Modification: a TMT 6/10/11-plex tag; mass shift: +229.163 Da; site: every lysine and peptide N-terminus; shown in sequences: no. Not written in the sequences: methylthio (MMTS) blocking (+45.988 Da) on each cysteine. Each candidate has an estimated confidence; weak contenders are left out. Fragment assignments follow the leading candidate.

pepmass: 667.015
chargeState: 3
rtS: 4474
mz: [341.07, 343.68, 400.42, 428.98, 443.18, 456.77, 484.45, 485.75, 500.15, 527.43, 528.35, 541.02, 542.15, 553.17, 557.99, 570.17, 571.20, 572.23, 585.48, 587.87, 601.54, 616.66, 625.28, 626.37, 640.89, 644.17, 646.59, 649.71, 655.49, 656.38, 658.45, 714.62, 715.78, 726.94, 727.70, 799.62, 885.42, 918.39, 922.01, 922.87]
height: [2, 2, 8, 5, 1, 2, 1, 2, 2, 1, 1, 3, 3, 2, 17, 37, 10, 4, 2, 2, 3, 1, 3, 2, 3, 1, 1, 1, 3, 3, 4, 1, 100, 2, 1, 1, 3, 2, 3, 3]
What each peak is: 570.17 = y4 | 885.42 = y7 | 557.99 = b6^2 | 715.78 = b9^2 | 571.20 = y4 isotope
Best candidate: KVLISDSLDPCCR (prob. 99%)
Species: Homo sapiens
Observed mass: 1998.023 Da
Stretches of unproven order: K1-D6, S7-D9, P10-R13

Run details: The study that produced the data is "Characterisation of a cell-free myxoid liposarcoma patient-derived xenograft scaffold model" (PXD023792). Material from Homo sapiens was analysed. Recorded for this sample: material: decellularised tumour scaffold; clinical group: myxoid liposarcoma. The proteins were cleaved with trypsin. Mass spectrometer Orbitrap Fusion, fragmentation CID. Low-resolution MS/MS; allow 0.5 m/z on fragment masses.